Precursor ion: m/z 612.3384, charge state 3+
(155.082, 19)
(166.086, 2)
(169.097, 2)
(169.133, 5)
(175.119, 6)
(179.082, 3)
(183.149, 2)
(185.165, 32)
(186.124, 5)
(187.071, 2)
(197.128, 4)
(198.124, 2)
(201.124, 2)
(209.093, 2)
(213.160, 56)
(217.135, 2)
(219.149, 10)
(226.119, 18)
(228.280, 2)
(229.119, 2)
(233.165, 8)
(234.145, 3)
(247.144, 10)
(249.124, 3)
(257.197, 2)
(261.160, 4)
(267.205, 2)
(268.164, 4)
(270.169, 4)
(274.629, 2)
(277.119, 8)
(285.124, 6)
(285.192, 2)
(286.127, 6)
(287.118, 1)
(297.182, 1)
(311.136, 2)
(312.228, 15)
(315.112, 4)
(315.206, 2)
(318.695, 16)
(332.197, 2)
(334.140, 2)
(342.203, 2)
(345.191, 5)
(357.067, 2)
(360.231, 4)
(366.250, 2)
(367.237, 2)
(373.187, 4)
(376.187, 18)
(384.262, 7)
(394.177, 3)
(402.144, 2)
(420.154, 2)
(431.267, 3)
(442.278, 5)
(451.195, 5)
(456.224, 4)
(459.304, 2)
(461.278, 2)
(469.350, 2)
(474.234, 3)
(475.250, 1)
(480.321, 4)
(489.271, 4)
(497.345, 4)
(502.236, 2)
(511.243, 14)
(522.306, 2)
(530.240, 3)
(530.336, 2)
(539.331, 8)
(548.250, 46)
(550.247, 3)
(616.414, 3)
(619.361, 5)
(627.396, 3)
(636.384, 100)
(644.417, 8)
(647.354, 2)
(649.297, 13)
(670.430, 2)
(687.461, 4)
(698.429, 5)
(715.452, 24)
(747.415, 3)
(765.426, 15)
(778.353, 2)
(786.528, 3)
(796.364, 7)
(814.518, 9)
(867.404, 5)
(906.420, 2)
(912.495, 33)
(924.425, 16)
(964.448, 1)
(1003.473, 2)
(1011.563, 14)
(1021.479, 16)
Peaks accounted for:
234.145,y2
394.177,y3
451.195,y4
548.250,y5
274.629,y5^2
649.297,y6
796.364,y7
867.404,y8
924.425,y9
1021.479,y10
511.243,y10^2
186.124,b1
285.192,b2
384.262,b3
497.345,b4
644.417,b5
715.452,b6
814.518,b7
530.240,y5-H2O
778.353,y7-H2O
906.420,y9-H2O
1003.473,y10-H2O
502.236,y10-H2O^2
268.164,b2-NH3
366.250,b3-H2O
367.237,b3-NH3
480.321,b4-NH3
698.429,b6-NH3
257.197,a2
469.350,a4
687.461,a6
786.528,a7
226.119,internal-PGA
312.228,internal-VVL
315.112,internal-PGC(cam)
332.197,internal-LFA
360.231,internal-VLF
373.187,internal-PGAF
402.144,internal-PGC(cam)S
431.267,internal-VLFA
474.234,internal-PGAFT
Proposed peptides: {"(cam)-KVVLFAVPGAFTPGC(cam)SK": "55%", "K(cam)VVLFAVPGAFTPGC(cam)SK": "35%"}
These differ only in where the modification sits.
Precursor neutral mass: 1833.993 Da

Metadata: Source species: Bombyx mori. Recorded for this sample: material: whole animal; time: egg, freshly laid (white); stage: egg. Cleaved with trypsin. Mass spectrometer: Orbitrap Exploris 480. Fragmentation method: HCD.